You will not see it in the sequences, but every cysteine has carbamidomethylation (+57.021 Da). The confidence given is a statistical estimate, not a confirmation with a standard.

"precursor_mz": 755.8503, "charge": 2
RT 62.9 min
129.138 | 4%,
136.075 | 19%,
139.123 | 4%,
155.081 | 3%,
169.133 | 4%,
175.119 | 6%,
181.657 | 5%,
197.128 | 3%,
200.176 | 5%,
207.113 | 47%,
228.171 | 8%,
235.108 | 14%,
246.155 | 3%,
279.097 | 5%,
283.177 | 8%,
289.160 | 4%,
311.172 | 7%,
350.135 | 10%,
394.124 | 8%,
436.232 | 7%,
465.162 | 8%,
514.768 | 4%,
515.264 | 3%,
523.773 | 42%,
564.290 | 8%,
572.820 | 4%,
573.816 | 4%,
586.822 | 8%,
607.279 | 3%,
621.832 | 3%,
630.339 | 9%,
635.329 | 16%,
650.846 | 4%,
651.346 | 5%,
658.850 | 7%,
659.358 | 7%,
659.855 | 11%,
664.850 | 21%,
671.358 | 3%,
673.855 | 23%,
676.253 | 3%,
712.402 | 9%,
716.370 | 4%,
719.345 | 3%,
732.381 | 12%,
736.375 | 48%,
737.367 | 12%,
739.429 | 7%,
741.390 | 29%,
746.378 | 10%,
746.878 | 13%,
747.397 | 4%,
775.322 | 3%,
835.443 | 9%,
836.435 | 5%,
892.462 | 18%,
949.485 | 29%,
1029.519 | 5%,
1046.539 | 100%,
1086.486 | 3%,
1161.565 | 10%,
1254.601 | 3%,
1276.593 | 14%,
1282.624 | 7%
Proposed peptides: {"AYDDPGGVTAQFNR": "confident"}
Modified residues: none
Elemental formula: C65H95N19O23
Error: +0.8 ppm
Intensity explained: 63%
Bond coverage: 12 of 13
From protein: Histidine N-alpha-methyltransferase (egtD, P9WN47)
Protein positions: 205-218
Assigned peaks:
136.075 Imm-Y
155.081 internal PG
175.119 y1+
207.113 a2+
235.108 b2+
279.097 internal YD
289.160 y2+
311.172 internal PGGV
350.135 b3+
394.124 internal YDD
436.232 y3+
465.162 b4+
514.768 y10-H2O++
515.264 y10-NH3++
523.773 y10++
564.290 y4+
635.329 y5+
676.253 b7+
719.345 y6-NH3+
736.375 y6+
775.322 b8+
835.443 y7+
892.462 y8+
949.485 y9+
1029.519 y10-NH3+
1046.539 y10+
1161.565 y11+
1276.593 y12+

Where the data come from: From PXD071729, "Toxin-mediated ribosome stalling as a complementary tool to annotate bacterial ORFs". The specimen is from Mycobacterium tuberculosis H37Rv. Protease used: trypsin. Analysis was carried out on Orbitrap Eclipse.